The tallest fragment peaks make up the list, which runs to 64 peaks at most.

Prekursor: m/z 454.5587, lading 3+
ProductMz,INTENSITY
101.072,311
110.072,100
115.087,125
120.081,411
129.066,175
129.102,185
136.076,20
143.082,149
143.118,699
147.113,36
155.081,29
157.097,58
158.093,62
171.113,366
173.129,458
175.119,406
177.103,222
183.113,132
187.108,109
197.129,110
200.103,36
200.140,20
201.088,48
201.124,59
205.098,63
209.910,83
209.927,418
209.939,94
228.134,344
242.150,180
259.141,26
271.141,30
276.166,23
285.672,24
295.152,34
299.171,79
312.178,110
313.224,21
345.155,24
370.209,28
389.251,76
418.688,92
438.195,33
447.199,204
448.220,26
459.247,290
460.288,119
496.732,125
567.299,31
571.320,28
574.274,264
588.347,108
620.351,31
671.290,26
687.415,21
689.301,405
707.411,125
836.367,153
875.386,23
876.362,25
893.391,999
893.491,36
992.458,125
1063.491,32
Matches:
1) GAVAAVGFDDFHR, high
Modified residues: none
Formula: C61H88N18O18
Calculated monoisotopic mass: 1360.6524 Da
Share of listed intensity explained: 75%
Cleavages seen: 11 of 12
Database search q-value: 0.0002
Observed mass: 1360.654 Da
Stretches of unproven order: G1-A2
Matched peaks: {"101.07": "a2", "110.07": "H immonium", "115.09": "AA-CO internal", "120.08": "F immonium", "129.07": "b2", "129.10": "VG-CO internal", "143.08": "AA internal", "143.12": "AV-CO internal", "157.10": "VG internal", "158.09": "y1-NH3", "171.11": "AV internal", "175.12": "y1", "177.10": "GF-CO internal", "200.14": "a3", "205.10": "GF internal", "228.13": "b3", "242.15": "AVA internal", "295.15": "y2-NH3", "299.17": "b4", "312.18": "y2", "345.16": "y5^2", "370.21": "b5", "418.69": "y6^2", "438.20": "y7-H2O^2", "447.20": "y7^2", "459.25": "y3", "496.73": "y8^2", "574.27": "y4", "671.29": "y5-H2O", "689.30": "y5", "836.37": "y6", "875.39": "y7-H2O", "876.36": "y7-NH3", "893.39": "y7", "992.46": "y8", "1063.49": "y9"}

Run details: Organism(s): Macrostomum lignano. The sample: strain: DV1; material: tail tissue; extract: deglycosylated. Cleaved with trypsin. Acquisition: HCD on Q Exactive.